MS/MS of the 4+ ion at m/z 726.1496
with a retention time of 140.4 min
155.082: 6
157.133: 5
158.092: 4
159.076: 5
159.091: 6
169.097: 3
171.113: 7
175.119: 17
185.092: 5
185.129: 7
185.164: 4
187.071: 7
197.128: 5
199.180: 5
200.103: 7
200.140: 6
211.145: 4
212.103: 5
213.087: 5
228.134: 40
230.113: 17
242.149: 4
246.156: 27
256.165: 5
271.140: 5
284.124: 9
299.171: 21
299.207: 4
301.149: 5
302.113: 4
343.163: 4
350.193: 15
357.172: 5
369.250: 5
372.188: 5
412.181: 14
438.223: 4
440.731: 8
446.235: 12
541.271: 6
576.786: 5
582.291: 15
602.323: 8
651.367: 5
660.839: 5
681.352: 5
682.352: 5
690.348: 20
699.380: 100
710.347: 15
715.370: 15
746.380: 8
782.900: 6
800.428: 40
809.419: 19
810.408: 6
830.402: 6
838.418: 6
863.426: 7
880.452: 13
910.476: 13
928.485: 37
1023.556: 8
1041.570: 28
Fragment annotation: y1 at 175.119, y2 at 246.156, y4 at 446.235, y6 at 602.323, y7 at 699.380, y7++ at 350.193, y8 at 800.428, y9 at 928.485, y10 at 1041.570, b2 at 228.134, b3 at 299.171, b6 at 582.291, b7 at 710.347, b8 at 809.419, b9 at 880.452, y1-NH3 at 158.092, y7-NH3 at 682.352, y9-H2O at 910.476, y10-H2O at 1023.556, b9-NH3 at 863.426, a2 at 200.140, internal PG at 155.082, internal AL-CO at 157.133, internal AD-CO at 159.076, internal AP at 169.097, internal VA at 171.113, internal AL at 185.129, internal AD at 187.071, internal AQ at 200.103, internal QT-H2O at 212.103, internal QT at 230.113, internal IQ at 242.149, internal AAL at 256.165, internal AAQ at 271.140, internal PAD at 284.124, internal AQT at 301.149, internal DQV at 343.163, internal ALAI at 369.250, internal AAQT at 372.188, internal PADQ at 412.181
Shortlist:
* INAPADQVAAQTQAALAILIQTPGVAEAR (0.99)
Mass error: -0.9 ppm
Intensity explained: 79%
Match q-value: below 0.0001
Protein match: Cell division permease protein FtsX, putative (SPO0338, Q5LXD3)
Species: Ruegeria pomeroyi
Observed mass: 2900.569 Da
Stretches of unproven order: I1-N2, P4-D6, A10-L19, G24-V25, A26-E27

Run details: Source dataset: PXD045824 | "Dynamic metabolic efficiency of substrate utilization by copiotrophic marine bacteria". Organisms in this study: Alteromonas macleodii and Ruegeria pomeroyi DSS-3. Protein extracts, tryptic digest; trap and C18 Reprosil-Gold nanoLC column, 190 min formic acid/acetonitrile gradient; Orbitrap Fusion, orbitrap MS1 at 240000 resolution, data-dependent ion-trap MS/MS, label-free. The protein sample was treated with trypsin for digestion. Data were collected on Orbitrap Fusion.